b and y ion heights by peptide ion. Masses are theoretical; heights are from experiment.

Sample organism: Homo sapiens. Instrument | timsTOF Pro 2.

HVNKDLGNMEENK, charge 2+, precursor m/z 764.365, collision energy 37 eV
```
  {351.178, 588} b3
  {479.272, 803} b4
  {707.383, 430} b6
  {764.324, 708} y6
  {764.405, 999} b7
  {821.346, 873} y7
  {934.430, 619} y8
  {1138.531, 538} b10
  {1177.552, 202} y10
  {1291.595, 133} y11
```

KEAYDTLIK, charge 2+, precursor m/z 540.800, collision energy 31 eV
```
  {258.145, 999} b2
  {474.329, 971} y4
  {492.245, 739} b4
  {589.356, 436} y5
  {607.272, 506} b5
  {708.320, 851} b6
  {752.419, 682} y6
  {821.404, 394} b7
  {823.456, 788} y7
  {934.488, 577} b8
  {952.499, 443} y8
```

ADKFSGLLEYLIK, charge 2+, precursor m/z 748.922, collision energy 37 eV
```
  {462.235, 732} b4
  {549.267, 594} b5
  {665.387, 766} y5
  {719.372, 525} b7
  {778.471, 525} y6
  {891.555, 792} y7
  {948.576, 672} y8
  {961.499, 999} b9
  {1035.609, 500} y9
  {1124.562, 844} b10
  {1182.677, 362} y10
  {1350.730, 629} b12
```

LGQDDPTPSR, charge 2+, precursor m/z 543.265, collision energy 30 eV
```
  {359.204, 820} y3
  {460.251, 917} y4
  {557.304, 529} y5
  {672.331, 604} y6
  {787.358, 567} y7
  {972.438, 999} y9
```

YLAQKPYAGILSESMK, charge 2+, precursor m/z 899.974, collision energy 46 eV
```
  {365.185, 977} y3
  {494.228, 999} y4
  {604.345, 775} b5
  {864.461, 492} b7
  {1305.720, 947} b12
```

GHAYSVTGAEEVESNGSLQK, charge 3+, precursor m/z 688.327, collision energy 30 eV
```
  {266.125, 397} b3
  {475.287, 446} y4
  {551.744, 637} b11(2+)
  {601.278, 455} b12(2+)
  {665.799, 911} b13(2+)
  {716.336, 490} b7
  {733.384, 176} y7
  {844.395, 999} b9
  {862.427, 407} y8
  {961.495, 392} y9
  {1102.480, 358} b11
  {1219.580, 495} y11
```

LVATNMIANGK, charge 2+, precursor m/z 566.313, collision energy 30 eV
```
  {385.245, 975} b4
  {389.214, 644} y4
  {502.298, 781} y5
  {633.339, 942} y6
  {747.382, 999} y7
  {848.429, 677} y8
  {919.467, 951} y9
  {1018.535, 508} y10
```